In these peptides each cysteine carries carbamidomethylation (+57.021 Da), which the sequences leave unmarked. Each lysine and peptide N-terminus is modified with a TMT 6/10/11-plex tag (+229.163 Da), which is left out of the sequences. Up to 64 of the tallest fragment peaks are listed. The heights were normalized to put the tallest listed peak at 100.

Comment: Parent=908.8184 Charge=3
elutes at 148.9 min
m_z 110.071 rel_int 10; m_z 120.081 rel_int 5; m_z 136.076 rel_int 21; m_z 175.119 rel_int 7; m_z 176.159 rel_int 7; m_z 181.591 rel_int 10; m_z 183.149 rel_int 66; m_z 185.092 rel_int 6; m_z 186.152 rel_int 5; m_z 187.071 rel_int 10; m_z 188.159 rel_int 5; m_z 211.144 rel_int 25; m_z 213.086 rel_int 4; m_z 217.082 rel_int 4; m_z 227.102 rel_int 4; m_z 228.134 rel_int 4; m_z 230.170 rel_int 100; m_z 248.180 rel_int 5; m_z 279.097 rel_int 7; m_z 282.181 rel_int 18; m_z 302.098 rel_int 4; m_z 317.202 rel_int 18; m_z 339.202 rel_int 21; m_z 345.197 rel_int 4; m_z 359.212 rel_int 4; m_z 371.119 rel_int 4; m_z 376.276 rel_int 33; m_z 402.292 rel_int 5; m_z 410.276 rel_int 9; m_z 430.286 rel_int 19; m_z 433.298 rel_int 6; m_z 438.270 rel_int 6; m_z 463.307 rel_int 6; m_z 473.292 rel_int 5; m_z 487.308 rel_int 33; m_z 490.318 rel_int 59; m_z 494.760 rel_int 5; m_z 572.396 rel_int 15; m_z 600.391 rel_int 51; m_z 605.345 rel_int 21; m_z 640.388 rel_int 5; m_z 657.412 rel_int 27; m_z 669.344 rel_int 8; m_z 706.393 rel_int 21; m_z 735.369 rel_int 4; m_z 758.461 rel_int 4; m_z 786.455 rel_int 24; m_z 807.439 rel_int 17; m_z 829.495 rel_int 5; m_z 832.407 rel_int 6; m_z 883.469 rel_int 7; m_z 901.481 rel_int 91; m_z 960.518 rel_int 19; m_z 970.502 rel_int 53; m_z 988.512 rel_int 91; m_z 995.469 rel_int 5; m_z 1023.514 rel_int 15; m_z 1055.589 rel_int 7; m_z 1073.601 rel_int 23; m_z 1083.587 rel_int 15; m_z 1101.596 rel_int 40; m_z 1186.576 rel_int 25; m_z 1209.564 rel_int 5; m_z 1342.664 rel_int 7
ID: SLGLGEDSIPIAGVYDTTTDNK
ID confidence: firm, 99%
PTMs: only the fixed ones; Formula: C113[13C]8H196N26[15N]2O42; Calculated monoisotopic mass: 2723.4271 Da; Precursor error: +2.3 ppm; Share of listed intensity explained: 87%; Bond coverage: 17 of 21; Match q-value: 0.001; Measured neutral mass: 2723.433 Da; Residues whose order the peaks leave open: P10-A12, G13-V14, D16-T17
Labelled peaks: 136.076 [immonium Y], 183.149 [internal-IP-CO], 187.071 [internal-GE], 211.144 [internal-IP], 217.082 [internal-DT], 228.134 [internal-GLG], 230.170 [intact tag], 279.097 [internal-YD], 282.181 [internal-PIA], 302.098 [internal-GED], 317.202 [b(1)], 339.202 [internal-PIAG], 376.276 [y(1)], 402.292 [a(2)], 430.286 [b(2)], 438.270 [internal-PIAGV], 473.292 [y(2)-NH3], 487.308 [b(3)], 490.318 [y(2)], 572.396 [a(4)], 600.391 [b(4)], 605.345 [y(3)], 657.412 [b(5)], 706.393 [y(4)], 758.461 [a(6)], 786.455 [b(6)], 807.439 [y(5)], 883.469 [b(7)-H2O], 901.481 [b(7)], 960.518 [a(8)], 970.502 [b(8)-H2O], 988.512 [b(8)], 1023.514 [y(7)], 1073.601 [a(9)], 1083.587 [b(9)-H2O], 1101.596 [b(9)], 1186.576 [y(8)], 1342.664 [y(10)]

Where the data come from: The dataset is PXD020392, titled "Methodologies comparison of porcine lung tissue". Taxon: Sus scrofa domesticus. Recorded for this sample: material: lung tissue; tmt mix: control and hydrogen sulfide inhalation lung samples; fraction: fraction 4. The protease here was trypsin. The mass spectrometer used was Orbitrap Fusion Lumos, with HCD as the fragmentation method.